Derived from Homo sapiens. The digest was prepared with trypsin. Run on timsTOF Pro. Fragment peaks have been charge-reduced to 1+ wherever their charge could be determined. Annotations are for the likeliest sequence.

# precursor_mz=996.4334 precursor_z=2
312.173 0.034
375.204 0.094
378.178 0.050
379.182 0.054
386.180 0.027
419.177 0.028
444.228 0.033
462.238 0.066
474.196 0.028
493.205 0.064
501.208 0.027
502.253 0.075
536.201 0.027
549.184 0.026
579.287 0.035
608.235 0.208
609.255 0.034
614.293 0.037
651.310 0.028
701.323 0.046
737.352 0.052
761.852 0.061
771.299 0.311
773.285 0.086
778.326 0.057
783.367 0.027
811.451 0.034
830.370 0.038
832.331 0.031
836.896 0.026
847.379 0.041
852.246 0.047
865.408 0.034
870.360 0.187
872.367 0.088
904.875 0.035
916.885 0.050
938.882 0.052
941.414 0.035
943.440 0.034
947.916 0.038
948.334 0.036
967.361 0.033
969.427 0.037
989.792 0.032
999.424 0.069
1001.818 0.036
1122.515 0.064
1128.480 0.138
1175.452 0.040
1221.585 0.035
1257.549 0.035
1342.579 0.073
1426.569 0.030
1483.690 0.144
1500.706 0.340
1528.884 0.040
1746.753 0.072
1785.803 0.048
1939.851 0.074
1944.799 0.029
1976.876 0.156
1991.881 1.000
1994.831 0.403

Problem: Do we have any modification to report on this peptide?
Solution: Yes, modified as follows: deamidation on N13 and carbamidomethylation on C15.

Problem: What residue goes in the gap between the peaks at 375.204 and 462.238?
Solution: A difference of 87.034 is observed; it matches serine (S), residue mass 87.032.

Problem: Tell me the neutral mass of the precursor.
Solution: Multiplying (m/z − 1.00728) by 2 gives a neutral mass of 1990.852 Da.

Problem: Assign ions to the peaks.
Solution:
m/z 378.178: y3+ +C[Carbamidomethyl]AK
m/z 493.205: y4+ +D
m/z 608.235: y5+ +N[Deamidated]
m/z 771.299: y6+ +Y
m/z 870.360: y7+ +V
m/z 1342.579: y11+
m/z 375.204: b3+ +VFQ
m/z 462.238: b4+ +S
m/z 737.352: b7+ +STS
m/z 865.408: b8+ +Q
m/z 1122.515: b10+ +EQ
m/z 1221.585: b11+ +V
m/z 1426.569: y12-NH3+
m/z 444.228: b4-H2O+
m/z 847.379: b8-H2O+
m/z 1991.881: prec+

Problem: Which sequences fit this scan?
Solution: VFQSSTSQEQVYN[Deamidated]DC[Carbamidomethyl]AK
Confidence in the match: confident

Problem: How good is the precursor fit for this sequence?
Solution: Computed m/z 996.4362, giving -2.8 ppm error.